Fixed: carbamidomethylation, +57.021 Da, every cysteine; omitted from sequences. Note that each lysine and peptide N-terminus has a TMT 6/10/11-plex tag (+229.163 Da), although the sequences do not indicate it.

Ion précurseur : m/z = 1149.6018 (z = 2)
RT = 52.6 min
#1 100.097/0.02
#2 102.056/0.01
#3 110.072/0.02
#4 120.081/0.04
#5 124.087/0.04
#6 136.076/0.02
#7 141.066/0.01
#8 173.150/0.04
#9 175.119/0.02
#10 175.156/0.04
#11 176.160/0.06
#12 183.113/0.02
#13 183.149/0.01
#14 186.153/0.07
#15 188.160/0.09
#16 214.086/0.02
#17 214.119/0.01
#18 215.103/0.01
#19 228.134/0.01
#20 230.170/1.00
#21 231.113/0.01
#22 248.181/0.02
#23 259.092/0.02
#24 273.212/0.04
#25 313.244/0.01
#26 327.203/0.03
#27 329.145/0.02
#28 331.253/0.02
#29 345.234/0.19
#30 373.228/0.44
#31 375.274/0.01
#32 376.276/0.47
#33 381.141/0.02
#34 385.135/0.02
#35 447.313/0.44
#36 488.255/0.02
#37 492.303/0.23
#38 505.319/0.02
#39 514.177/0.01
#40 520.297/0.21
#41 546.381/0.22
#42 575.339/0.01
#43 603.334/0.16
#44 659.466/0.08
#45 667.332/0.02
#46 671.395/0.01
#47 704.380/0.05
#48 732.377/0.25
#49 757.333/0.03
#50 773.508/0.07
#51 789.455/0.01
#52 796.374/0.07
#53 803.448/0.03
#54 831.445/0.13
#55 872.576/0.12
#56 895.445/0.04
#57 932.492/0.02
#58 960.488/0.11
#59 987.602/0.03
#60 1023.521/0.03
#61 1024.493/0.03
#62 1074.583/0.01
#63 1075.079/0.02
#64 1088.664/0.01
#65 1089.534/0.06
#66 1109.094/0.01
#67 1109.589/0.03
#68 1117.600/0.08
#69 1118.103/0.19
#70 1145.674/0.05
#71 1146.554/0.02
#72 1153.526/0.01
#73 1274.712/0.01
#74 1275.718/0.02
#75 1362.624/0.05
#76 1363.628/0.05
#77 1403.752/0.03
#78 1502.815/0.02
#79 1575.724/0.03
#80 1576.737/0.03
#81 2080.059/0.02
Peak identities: 102.056: immonium E | 120.081: immonium F | 214.119: int. VN | 215.103: int. DV | 228.134: int. NI | 230.170: cleaved tag | 259.092: int. EE | 327.203: int. VNI | 329.145: int. DVN | 345.234: a(1) | 373.228: b(1) | 376.276: y(1) | 447.313: y(2) | 492.303: a(2) | 520.297: b(2) | 546.381: y(3) | 603.334: b(3)-CH4SO | 659.466: y(4) | 667.332: b(3) | 732.377: b(4)-CH4SO | 773.508: y(5) | 796.374: b(4) | 831.445: b(5)-CH4SO | 872.576: y(6) | 895.445: b(5) | 960.488: b(6)-CH4SO | 987.602: y(7) | 1024.493: b(6) | 1089.534: b(7)-CH4SO | 1117.600: precursor-CH4SO²⁺ | 1118.103: precursor-CH4SO²⁺ 13C | 1145.674: y(9) | 1146.554: b(8)-CH4SO | 1153.526: b(7) | 1274.712: y(10) | 1362.624: b(10)-CH4SO | 1363.628: b(10)-CH4SO 13C | 1403.752: y(11) | 1502.815: y(12)
Proposed sequence: E(me)FM(ox)EVEEGTDVNIVAK (probable)
Mods: methylation on E1 and oxidation on M3
Precursor mass error: +1.0 ppm
Cleavages seen: 14 of 15
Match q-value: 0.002
Protein match: Titin (Ttn, A2ASS6)
Taxon: Mus musculus
Order not fixed by the main ion series: G8-T9

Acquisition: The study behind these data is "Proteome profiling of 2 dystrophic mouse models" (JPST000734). The sample material stems from Mus musculus. Sample conditions: strain: C57BL/6 background; material: tibialis anterior muscle; health: mixed: healthy and Duchenne muscular dystrophy models; time: 16 weeks of age; multiplexed genotypes: wild type, mdx, mdx52 (3 mice each); fraction: IEF fraction 19. Digestion: trypsin. For these measurements the instrument was Q Exactive and fragmentation was done by HCD.